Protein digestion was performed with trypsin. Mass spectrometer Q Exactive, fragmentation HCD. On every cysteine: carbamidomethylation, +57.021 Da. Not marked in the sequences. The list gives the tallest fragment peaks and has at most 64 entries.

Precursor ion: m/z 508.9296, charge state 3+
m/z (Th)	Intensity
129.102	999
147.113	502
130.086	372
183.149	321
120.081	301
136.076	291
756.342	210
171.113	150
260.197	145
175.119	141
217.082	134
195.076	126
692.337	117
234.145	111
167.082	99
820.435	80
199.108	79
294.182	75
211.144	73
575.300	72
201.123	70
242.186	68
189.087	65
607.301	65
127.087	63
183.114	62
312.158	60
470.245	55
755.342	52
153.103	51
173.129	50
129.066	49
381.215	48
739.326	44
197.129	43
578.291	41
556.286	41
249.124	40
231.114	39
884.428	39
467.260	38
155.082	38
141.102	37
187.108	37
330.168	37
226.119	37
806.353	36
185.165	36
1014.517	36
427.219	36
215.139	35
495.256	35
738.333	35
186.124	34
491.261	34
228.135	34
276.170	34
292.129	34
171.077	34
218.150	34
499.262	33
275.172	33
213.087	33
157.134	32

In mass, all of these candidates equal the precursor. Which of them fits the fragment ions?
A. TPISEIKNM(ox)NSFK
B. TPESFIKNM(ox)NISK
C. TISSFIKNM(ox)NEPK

A.

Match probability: 99%
Annotated peaks: imm(F) (120.081) | y1-H2O (129.102) | y1-NH3 (130.086) | y1 (147.113) | a2 (171.113) | b2 (199.108) | y2-H2O (276.170) | y2 (294.182) | ISE-H2O internal (312.158) | ISE internal (330.168) | y3 (381.215) | PISE internal (427.219) | y8-CH4SO 2+ (467.260) | y4 (495.256) | y8 2+ (499.262) | y10-CH4SO 2+ (575.300) | y5-CH4SO (578.291) | y10 2+ (607.301) | y6-CH4SO (692.337) | y6-H2O (738.333) | y6 (756.342) | y7-CH4SO (820.435) | y7 (884.428)